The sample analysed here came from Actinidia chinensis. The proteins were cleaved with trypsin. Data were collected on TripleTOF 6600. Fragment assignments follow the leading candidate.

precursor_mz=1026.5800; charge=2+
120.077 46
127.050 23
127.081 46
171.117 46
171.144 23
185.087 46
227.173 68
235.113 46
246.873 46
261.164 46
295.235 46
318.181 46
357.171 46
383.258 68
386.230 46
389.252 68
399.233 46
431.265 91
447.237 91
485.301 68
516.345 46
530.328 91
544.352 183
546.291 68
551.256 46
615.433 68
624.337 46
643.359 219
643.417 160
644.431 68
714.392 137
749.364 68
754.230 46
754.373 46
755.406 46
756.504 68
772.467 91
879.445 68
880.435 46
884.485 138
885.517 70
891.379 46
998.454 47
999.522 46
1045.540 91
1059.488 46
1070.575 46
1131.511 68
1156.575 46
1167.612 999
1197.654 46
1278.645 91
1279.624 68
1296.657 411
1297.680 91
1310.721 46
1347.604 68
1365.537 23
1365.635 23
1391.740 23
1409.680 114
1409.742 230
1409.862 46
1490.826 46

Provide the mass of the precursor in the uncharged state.
2051.145 Da; that is (m/z − 1.00728) times 2.

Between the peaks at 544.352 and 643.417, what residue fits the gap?
Between the peaks lies a gap of 99.065, matching valine (V), for which the residue mass is 99.068.

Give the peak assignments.
y3 +WNK	447.237
y5 +PV	643.359
y6 +A	714.392
y8 +GL	884.485
y9 +D	999.522
y10 +A	1070.575
y11 +P	1167.612
y12 +E	1296.657
y13 +I	1409.742
b2 +IL	227.173
b4 +FG	431.265
b5 +I	544.352
b6 +V	643.417
b7 +I	756.504
y12-H2O	1278.645
y12-NH3	1279.624
y13-H2O	1391.740
y14-H2O	1490.826
internal LFG	318.181

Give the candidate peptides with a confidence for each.
ILFGIVIEPADGLAPVWNK (prob. 99%)

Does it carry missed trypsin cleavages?
No.

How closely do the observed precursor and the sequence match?
Theoretical m/z 1026.5801; mass error 0.0 ppm.